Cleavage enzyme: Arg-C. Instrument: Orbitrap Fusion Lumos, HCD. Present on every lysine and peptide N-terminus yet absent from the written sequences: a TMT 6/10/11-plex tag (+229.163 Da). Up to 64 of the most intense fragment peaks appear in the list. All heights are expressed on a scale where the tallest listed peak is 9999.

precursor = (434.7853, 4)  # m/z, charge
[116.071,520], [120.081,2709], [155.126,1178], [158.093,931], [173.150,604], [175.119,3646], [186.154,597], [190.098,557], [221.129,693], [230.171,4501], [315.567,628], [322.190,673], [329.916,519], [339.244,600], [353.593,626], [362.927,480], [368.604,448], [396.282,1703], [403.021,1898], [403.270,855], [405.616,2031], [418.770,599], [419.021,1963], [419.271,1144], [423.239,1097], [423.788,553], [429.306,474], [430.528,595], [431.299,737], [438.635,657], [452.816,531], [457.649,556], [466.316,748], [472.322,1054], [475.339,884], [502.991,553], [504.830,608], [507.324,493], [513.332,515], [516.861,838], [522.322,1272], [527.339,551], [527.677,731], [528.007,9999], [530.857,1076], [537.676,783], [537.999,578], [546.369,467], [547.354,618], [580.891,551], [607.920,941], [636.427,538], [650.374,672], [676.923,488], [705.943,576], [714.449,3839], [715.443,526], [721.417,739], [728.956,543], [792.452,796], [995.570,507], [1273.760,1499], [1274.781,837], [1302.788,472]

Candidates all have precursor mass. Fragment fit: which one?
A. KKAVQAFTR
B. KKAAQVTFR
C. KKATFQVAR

B = KKAAQVTFR.

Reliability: 99%
Explained peaks: {"120.081": "F immonium", "158.093": "y1-17", "175.119": "y1", "230.171": "tag ion", "315.567": "b2^3", "322.190": "y2", "339.244": "b3^3", "362.927": "b4^3", "405.616": "b5^3", "423.239": "y3", "430.528": "parent-17^4", "438.635": "b6^3", "472.322": "b7^3", "607.920": "b5^2", "650.374": "y5", "721.417": "y6", "792.452": "y7"}